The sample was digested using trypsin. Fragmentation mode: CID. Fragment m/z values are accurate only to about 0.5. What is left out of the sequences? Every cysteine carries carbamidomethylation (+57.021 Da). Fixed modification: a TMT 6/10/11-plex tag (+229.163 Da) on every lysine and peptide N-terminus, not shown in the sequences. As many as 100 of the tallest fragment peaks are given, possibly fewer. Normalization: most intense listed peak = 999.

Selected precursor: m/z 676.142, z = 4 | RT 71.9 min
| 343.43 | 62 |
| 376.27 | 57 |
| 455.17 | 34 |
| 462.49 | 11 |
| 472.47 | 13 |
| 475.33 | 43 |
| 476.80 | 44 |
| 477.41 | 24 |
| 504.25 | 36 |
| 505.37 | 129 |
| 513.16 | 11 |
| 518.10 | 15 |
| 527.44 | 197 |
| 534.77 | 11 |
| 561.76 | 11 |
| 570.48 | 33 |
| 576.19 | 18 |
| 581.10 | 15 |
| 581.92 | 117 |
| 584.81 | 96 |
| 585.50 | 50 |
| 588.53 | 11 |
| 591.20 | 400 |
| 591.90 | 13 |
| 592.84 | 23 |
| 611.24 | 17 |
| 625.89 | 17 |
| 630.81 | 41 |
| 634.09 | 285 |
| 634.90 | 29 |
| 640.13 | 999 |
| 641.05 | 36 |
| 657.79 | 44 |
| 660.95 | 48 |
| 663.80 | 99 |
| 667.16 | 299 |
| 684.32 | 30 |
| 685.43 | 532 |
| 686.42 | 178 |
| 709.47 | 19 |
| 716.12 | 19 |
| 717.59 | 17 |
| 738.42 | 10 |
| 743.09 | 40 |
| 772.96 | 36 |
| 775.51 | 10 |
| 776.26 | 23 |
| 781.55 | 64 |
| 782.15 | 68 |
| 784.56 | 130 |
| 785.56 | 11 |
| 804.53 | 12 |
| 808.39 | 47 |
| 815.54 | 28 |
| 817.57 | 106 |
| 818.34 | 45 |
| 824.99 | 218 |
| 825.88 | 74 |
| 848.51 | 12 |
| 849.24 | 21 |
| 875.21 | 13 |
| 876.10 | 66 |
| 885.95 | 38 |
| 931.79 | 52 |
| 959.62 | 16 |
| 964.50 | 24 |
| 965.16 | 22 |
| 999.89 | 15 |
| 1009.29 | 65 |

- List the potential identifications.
  QISQEHTPVALEAHFVPLVK
ID confidence: near certain, 99%

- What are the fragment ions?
  376.27 y1 | 475.33 y2 | 685.43 y4 | 784.56 y5 | 824.99 y13 2+ | 815.54 b5 | 476.80 b6 2+ | 527.44 b7 2+ | 660.95 b10 2+ | 817.57 b13 2+ | 885.95 b14 2+ | 591.20 b14 3+ | 640.13 b15 3+ | 785.56 y5 13C

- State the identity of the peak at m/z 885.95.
  For m/z 885.95, the assignment is b14 2+: the first 14 residues (QISQEHTPVALEAH), charge 2+.